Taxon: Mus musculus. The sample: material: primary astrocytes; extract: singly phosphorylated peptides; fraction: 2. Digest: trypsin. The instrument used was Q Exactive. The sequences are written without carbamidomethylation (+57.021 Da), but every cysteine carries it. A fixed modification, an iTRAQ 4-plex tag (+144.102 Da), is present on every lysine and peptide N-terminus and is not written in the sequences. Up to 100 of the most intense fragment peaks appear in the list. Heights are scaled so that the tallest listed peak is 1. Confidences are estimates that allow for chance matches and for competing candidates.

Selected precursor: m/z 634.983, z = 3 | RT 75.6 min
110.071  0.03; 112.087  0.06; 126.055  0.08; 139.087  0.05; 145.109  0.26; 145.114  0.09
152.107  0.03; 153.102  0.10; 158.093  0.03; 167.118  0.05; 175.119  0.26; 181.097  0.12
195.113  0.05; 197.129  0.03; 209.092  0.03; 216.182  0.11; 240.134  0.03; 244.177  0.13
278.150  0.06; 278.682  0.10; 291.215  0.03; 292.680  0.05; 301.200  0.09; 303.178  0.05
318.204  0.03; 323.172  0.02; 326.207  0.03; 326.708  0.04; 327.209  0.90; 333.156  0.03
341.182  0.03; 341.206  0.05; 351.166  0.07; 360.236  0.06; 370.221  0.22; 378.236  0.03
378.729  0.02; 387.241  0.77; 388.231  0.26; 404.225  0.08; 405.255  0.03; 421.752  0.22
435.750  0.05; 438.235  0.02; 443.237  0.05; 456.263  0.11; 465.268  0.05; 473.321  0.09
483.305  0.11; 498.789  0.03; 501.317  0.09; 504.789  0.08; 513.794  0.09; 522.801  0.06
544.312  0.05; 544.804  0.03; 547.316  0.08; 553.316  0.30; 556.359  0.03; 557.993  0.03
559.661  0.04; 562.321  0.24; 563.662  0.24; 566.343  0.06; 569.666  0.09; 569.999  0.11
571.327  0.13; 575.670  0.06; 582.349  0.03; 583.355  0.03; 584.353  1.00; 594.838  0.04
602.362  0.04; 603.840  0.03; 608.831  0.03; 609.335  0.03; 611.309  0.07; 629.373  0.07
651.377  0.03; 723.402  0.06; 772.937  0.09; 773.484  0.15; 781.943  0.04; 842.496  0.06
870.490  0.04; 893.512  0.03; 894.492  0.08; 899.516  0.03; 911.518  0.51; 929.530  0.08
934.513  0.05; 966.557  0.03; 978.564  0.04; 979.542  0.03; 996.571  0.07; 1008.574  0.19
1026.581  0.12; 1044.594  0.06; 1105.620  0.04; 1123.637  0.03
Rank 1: VGSLT(ph)PPSS(ph)PKTQR
How sure: 0.98
Modifications: phosphorylation on T5 and phosphorylation on S9; Chemical formula: C70[13C]6H133N21[15N]2O29P2; Theoretical neutral mass: 1901.9257 Da; Backbone bonds with an ion: 9 of 13; Organism: Mus musculus; Neutral mass: 1901.927 Da; Stretches of unproven order: P6-S9, P10-K11
Fragment matches:
- 584.353: b5-H3PO4
- 387.241: y5²⁺
- 175.119: y1
- 388.231: b3
- 145.109: intact tag
- 562.321: y9-H3PO4²⁺
- 421.752: y6-H3PO4²⁺
- 370.221: b3-H2O
- 244.177: b1
- 1026.581: y8-H3PO4
- 216.182: a1
- 483.305: b4-H2O
- 473.321: a4
- 501.317: b4
- 301.200: b2
- 513.794: y8-H3PO4²⁺
- 929.530: y7-H3PO4
- 404.225: y3
- 611.309: y9²⁺
- 360.236: a3
- 112.087: immonium R-NH3
- 842.496: y6-H3PO4
- 167.118: int(PP-CO)
- 195.113: int(PP)
- 465.268: y7-H3PO4²⁺
- 303.178: y2
- 1123.637: y9-H3PO4
- 158.093: y1-NH3
- 378.236: y5-H2O²⁺
- 378.729: y5-NH3²⁺